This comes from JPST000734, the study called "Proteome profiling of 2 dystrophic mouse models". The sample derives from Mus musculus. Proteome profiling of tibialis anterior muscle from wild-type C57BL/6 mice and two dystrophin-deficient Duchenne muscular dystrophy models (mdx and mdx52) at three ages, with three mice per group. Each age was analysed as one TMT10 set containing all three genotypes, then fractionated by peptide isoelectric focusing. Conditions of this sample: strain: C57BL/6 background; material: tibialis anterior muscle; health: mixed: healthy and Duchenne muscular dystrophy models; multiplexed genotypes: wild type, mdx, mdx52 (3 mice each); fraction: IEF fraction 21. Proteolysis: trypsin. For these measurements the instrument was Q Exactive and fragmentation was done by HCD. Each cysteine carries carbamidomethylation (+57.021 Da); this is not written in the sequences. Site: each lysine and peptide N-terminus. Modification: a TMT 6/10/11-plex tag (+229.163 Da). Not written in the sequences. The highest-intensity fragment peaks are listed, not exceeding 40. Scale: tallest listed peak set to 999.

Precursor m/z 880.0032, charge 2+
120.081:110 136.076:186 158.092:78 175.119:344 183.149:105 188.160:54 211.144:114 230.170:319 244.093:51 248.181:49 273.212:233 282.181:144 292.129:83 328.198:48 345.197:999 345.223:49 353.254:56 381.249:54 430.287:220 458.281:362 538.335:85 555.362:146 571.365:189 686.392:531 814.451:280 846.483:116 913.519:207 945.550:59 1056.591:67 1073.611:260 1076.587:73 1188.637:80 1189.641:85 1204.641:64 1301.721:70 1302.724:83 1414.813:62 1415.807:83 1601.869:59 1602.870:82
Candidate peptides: {"DILDQVYQPLAVR": 0.99}
Modified residues: only the fixed ones
Formula: C77[13C]4H132N19[15N]O23
Matched intensity: 90%
Bonds covered: 10 of 12
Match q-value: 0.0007
Protein: Transport and Golgi organization protein 6 homolog (Tango6, Q8C3S2)
Residues: 264-276
Annotation: y1 (175.119); y3 (345.223); y5 (555.362); y7 (846.483); y8 (945.550); y9 (1073.611); y10 (1188.637); y11 (1301.721); y12 (1414.813); b1 (345.197); b2 (458.281); b3 (571.365); b4 (686.392); b5 (814.451); b6 (913.519); b7 (1076.587); b8 (1204.641); y1-NH3 (158.092); y3-NH3 (328.198); y5-NH3 (538.335); y9-NH3 (1056.591); a2 (430.287); internal PL-CO (183.149); internal PL (211.144); internal DQ (244.093); internal PLA (282.181); internal YQ (292.129); internal PLAV (381.249); imm. Y (136.076); whole tag (230.170); y10 13C (1189.641); y11 13C (1302.724); y12 13C (1415.807)